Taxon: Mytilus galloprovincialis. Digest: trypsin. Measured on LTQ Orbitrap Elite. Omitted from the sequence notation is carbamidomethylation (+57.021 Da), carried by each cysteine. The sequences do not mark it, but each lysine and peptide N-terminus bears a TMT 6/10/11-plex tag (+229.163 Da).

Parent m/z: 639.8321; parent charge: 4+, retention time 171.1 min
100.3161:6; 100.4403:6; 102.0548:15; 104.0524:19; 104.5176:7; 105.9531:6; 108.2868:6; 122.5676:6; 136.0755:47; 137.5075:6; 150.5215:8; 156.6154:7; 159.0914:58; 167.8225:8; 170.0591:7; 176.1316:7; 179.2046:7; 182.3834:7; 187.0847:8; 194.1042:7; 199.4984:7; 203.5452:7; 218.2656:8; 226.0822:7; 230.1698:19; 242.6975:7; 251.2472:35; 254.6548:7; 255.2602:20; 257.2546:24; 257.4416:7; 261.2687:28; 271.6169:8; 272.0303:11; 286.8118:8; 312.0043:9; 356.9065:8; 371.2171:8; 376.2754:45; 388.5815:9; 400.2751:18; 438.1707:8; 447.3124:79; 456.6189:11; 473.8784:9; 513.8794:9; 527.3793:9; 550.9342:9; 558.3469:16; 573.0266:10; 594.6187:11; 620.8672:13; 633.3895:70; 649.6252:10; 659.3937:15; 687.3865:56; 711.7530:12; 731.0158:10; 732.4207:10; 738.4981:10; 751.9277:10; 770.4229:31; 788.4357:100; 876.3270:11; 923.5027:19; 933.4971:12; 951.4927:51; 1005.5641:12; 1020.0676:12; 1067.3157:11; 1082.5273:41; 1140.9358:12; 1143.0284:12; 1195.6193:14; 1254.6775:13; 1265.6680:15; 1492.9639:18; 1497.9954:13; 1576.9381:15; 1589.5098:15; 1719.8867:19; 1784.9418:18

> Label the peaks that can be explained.
y1 376.2754, y2 447.3124, y3 633.3895, b2 400.2751, b4 558.3469, b5 687.3865, b6 788.4357, b7 951.4927, b8 1082.5273, b9 1195.6193, b6-18 770.4229, b7-18 933.4971, a5 659.3937, a7 923.5027, immonium E 102.0548, immonium M 104.0524, immonium Y 136.0755, immonium W 159.0914, tag ion 230.1698

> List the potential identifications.
AVTGETYMLNQDEELWAK
Conf.: confident